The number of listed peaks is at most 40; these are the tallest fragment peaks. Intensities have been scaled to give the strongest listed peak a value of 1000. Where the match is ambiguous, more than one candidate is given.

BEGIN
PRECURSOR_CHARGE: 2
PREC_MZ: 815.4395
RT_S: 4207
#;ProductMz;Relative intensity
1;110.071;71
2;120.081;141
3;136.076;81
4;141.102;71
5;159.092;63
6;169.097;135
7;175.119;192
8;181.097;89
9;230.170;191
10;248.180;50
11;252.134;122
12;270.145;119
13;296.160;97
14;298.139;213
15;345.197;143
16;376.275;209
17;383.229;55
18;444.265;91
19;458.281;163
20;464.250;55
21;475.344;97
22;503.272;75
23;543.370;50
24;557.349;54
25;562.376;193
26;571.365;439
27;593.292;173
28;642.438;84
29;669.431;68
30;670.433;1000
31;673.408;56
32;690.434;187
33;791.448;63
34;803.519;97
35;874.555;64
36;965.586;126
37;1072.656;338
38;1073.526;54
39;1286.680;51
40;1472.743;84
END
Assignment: [TMT6plex]-DVISFFTTSVER, 0.90
Mods: a TMT 6/10/11-plex tag on the N-terminus | Explained intensity: 16% | Bonds covered: 5 of 11 | Taxon: Mus musculus | Residues whose order the peaks leave open: S4-F5, F6-E11
What each peak is: F immonium (120.081), y1+ (175.119), whole tag (230.170), b1+ (345.197), b2+ (444.265), b3+ (557.349), b5+ (791.448), y9+ (1073.526)

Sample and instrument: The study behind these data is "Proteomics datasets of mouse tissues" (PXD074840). This one is from Mus musculus. The sample: strain: C57BL/6N; sex: male and female mixed in TMT set. The enzyme used for digestion was trypsin. The instrument in this experiment was Orbitrap Exploris 240; ions were fragmented by HCD.